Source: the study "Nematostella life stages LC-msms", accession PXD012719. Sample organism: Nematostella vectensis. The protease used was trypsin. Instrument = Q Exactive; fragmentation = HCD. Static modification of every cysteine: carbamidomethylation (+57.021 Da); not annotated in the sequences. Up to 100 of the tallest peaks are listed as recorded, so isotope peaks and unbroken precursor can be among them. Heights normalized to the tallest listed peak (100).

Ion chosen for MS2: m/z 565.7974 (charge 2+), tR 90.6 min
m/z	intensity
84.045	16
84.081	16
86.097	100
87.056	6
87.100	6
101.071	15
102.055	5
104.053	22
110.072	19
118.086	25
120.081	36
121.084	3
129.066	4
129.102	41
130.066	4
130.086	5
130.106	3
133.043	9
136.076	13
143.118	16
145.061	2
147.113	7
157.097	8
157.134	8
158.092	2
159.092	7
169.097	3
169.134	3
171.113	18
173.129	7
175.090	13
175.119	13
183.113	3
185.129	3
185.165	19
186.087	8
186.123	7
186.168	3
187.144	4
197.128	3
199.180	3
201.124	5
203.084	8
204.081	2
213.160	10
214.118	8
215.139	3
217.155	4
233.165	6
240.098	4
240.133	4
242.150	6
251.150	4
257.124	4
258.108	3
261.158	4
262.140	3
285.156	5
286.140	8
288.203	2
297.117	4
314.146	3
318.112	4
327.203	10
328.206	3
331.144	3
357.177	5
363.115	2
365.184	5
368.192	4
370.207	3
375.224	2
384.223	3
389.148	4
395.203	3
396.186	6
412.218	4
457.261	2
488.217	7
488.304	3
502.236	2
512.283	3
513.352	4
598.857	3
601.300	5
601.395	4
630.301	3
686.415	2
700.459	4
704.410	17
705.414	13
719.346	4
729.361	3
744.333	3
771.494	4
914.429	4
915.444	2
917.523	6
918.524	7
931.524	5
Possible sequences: {"VADAMLQQGVV": "99%"}
PTMs: none | Calculated mass: 1129.5801 Da | Intensity explained: 35% | Bond coverage: 8 of 10 | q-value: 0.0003 | Neutral mass: 1129.580 Da
Explained peaks:
  118.086 y1
  217.155 y2
  171.113 b2
  286.140 b3
  357.177 b4
  488.217 b5
  601.300 b6
  729.361 b7
  384.223 y4-H2O
  143.118 a2
  258.108 int(ADA)
  285.156 int(QGV)
  314.146 int(QQG)
  318.112 int(DAM)
  370.207 int(LQQ)
  389.148 int(ADAM)
  84.045 Q-NH3 immonium
  86.097 L/I immonium
  101.071 Q immonium
  104.053 M immonium
  87.100 L/I immonium 13C